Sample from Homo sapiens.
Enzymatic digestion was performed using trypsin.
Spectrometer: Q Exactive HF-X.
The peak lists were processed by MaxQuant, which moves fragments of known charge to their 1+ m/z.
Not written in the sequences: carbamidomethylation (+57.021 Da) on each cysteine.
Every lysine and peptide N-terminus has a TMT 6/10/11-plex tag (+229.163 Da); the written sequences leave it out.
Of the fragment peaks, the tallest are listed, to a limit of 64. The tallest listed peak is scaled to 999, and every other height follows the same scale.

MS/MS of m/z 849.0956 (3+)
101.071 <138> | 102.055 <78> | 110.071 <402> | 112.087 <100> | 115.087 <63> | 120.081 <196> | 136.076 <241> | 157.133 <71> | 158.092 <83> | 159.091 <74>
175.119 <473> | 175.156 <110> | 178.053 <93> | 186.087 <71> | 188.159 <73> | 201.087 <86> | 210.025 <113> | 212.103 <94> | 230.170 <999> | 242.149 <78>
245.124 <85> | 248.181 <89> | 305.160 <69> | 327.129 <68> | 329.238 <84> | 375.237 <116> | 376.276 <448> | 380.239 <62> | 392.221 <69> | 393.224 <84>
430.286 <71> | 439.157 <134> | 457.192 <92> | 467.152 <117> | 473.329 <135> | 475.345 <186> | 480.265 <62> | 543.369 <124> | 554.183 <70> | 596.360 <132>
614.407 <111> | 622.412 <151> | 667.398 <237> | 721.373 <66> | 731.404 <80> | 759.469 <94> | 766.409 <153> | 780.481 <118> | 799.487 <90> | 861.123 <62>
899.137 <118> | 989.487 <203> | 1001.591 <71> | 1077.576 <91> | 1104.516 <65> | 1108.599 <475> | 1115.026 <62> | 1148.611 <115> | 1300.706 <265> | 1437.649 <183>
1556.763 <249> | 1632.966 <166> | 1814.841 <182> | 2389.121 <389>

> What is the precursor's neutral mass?
2544.265 Da, which is the difference m/z − 1.00728 multiplied by 3.

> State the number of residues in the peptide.
The peptide has 19 residues.

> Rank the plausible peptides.
SYFRPIDTTMDEEQVELSR
Confidence: fairly high, 90%
Runners-up: none

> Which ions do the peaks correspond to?
y1 175.119, y3 375.237, y6 731.404, y8 989.487, y9 1104.516, y12 1437.649, y18(2+) 1115.026, b2 480.265, b4(2+) 392.221, b7 1108.599, b10(2+) 721.373, b11 1556.763, b13 1814.841, y1-NH3 158.092, y2-NH3 245.124, b4-NH3 766.409, imm. Q 101.071, imm. E 102.055, imm. R-NH3 112.087, imm. F 120.081, imm. Y 136.076, whole tag 230.170

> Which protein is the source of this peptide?
Calcineurin B homologous protein 3 (TESC, Q96BS2), residues 93 to 111.